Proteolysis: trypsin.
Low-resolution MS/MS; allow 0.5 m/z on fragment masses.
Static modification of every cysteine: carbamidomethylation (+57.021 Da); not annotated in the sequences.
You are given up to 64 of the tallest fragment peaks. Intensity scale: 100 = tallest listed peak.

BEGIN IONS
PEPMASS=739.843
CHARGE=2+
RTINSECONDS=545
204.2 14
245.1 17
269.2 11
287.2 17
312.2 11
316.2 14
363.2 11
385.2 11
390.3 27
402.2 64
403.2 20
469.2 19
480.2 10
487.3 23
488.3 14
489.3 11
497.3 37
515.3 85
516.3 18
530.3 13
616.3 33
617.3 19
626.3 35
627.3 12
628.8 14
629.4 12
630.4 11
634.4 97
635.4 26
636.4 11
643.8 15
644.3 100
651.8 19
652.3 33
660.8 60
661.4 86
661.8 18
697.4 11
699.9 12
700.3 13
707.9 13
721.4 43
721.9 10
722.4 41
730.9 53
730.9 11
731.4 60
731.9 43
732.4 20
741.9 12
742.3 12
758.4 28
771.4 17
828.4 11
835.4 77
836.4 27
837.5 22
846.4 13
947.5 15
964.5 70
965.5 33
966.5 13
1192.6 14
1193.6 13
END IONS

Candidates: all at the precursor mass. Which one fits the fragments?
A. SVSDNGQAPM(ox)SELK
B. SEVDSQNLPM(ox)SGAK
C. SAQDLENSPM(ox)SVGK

C, namely SAQDLENSPM(ox)SVGK.

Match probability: 0.99
Peak labels: 204.2 -> y2+, 390.3 -> y4+, 634.4 -> y6+, 721.4 -> y7+, 835.4 -> y8+, 964.5 -> y9+, 1192.6 -> y11+, 660.8 -> y12++, 287.2 -> b3+, 402.2 -> b4+, 515.3 -> b5+, 644.3 -> b6+, 758.4 -> b7+, 947.5 -> y9-NH3+, 269.2 -> b3-H2O+, 385.2 -> b4-NH3+, 497.3 -> b5-H2O+, 626.3 -> b6-H2O+, 828.4 -> b8-NH3+, 487.3 -> a5+, 616.3 -> a6+ or y6-H2O+, 730.9 -> precursor-H2O++, 403.2 -> b4+ 13C, 516.3 -> b5+ 13C, 635.4 -> y6+ 13C, 836.4 -> y8+ 13C, 965.5 -> y9+ 13C